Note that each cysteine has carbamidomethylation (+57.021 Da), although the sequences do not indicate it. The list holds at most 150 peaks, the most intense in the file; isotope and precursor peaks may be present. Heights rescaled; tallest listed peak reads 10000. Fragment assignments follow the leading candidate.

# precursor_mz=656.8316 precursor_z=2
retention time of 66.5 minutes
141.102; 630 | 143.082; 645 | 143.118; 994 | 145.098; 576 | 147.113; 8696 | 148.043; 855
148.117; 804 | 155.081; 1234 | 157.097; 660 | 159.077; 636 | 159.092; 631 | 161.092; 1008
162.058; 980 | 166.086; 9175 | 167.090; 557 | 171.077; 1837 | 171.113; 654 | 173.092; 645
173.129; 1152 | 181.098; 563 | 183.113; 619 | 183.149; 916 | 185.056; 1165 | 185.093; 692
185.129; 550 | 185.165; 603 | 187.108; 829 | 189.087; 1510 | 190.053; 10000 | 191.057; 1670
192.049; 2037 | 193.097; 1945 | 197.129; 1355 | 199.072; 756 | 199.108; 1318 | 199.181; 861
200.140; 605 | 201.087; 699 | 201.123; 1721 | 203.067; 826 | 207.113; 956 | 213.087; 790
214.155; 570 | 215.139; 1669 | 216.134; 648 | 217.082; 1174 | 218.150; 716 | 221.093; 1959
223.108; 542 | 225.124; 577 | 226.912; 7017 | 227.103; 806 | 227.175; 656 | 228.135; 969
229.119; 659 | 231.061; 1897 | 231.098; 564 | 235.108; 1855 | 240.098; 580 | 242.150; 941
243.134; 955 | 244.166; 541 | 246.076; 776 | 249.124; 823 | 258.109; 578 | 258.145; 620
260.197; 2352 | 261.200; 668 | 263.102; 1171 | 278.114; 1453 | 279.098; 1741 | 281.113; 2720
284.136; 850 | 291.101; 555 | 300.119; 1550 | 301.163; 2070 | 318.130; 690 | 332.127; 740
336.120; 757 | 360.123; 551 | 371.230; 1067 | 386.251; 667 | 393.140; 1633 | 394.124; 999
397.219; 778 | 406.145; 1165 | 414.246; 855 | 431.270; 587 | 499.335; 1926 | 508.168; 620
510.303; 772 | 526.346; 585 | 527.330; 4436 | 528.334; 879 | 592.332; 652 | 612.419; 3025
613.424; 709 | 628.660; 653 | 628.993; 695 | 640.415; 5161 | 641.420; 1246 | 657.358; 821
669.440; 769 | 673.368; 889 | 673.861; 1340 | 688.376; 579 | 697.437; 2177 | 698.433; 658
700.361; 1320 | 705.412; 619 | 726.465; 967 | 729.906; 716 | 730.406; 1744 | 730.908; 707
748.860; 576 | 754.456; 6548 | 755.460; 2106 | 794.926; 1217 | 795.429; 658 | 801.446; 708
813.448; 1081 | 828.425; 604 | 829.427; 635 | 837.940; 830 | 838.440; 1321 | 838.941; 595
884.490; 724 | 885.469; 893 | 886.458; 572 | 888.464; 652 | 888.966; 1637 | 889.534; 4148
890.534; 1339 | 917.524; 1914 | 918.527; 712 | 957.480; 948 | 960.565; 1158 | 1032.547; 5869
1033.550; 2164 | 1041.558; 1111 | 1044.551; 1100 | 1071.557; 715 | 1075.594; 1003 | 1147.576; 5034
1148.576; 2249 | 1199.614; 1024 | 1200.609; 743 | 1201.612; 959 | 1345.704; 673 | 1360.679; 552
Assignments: 166.086: y1 +F, 281.113: y2 +D, 301.163: b3 +SGR, 414.246: b4 +L, 527.330: b5 +L, 640.415: b6 +L, 697.437: b7 +G, 754.456: b8 +G, 917.524: b9 +Y, 1032.547: b10 +D, 1147.576: b11 +D, 263.102: y2-H2O, 284.136: b3-NH3, 397.219: b4-NH3, 510.303: b5-NH3, 386.251: a4, 499.335: a5, 612.419: a6, 669.440: a7, 726.465: a8, 228.135: int(LGG), 278.114: int(GGY), 336.120: int(GYD), 393.140: int(GGYD), 394.124: int(YDD), 167.090: y1 M+1, 528.334: b5 M+1, 613.424: a6 M+1, 641.420: b6 M+1, 755.460: b8 M+1, 918.527: b9 M+1, 1033.550: b10 M+1, 1148.576: b11 M+1
Suggested sequence: SGRLLLGGYDDF
Assignment confidence: high, 99%
Modifications: none; Formula: C59H89N15O19; Mass error: +2.1 ppm; Explained intensity: 35%; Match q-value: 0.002; Protein match: Guanine nucleotide-binding protein subunit beta (Q6TQF6); Neutral mass: 1311.649 Da; Termini: one end was not made by the enzyme; Residues whose order the peaks leave open: S1-R3

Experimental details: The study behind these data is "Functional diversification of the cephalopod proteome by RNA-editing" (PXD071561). The sample derives from Doryteuthis pealeii. Multi-protease digestion; acetyl-lysine, ADP-ribosylation remnant (snake venom phosphodiesterase) and ubiquitin remnant enrichments with matching abundance runs; LC-MS/MS on an Orbitrap Exploris 480. Digestion: trypsin. Data were collected with HCD fragmentation on Orbitrap Exploris 480.